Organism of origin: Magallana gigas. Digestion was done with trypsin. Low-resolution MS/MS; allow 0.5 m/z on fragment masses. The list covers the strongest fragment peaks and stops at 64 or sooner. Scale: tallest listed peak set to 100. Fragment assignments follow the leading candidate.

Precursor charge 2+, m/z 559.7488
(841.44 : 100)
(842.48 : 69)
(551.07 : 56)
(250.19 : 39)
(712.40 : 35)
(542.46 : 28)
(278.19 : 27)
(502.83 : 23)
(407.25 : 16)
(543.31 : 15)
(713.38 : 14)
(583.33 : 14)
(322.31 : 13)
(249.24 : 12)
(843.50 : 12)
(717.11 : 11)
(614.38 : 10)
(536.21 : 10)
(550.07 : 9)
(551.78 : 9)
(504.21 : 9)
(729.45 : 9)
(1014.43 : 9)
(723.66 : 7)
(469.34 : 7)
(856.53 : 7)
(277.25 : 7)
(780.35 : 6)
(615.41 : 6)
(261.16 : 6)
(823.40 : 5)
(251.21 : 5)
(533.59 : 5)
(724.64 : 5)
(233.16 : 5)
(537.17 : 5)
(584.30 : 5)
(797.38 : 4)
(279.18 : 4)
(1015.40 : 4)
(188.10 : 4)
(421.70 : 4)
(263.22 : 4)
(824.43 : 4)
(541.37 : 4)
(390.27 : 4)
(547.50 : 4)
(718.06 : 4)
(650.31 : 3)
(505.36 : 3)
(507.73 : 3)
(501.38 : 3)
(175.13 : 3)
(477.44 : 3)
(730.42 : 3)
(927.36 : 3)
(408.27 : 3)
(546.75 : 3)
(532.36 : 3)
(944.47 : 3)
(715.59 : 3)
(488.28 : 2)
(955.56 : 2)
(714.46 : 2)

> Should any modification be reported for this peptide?
No, none to report.

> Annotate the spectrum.
175.13	y1 +R
322.31	y2 +F
469.34	y3 +F
583.33	y4 +N
712.40	y5 +E
841.44	y6 +E
502.83	y7++ +Y
278.19	b2 +NY
407.25	b3 +E
536.21	b4 +E
650.31	b5 +N
797.38	b6 +F
944.47	b7 +F
823.40	y6-H2O
261.16	b2-NH3
390.27	b3-NH3
780.35	b6-NH3
927.36	b7-NH3
250.19	a2
551.07	parent-H2O++
408.27	b3 M+1
537.17	b4 M+1
584.30	y4 M+1
713.38	y5 M+1
842.48	y6 M+1

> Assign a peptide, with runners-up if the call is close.
NYEENFFR (99%)

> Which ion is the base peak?
Peak m/z 841.44 -> y6: the last 6 residues (EENFFR), charge 1+.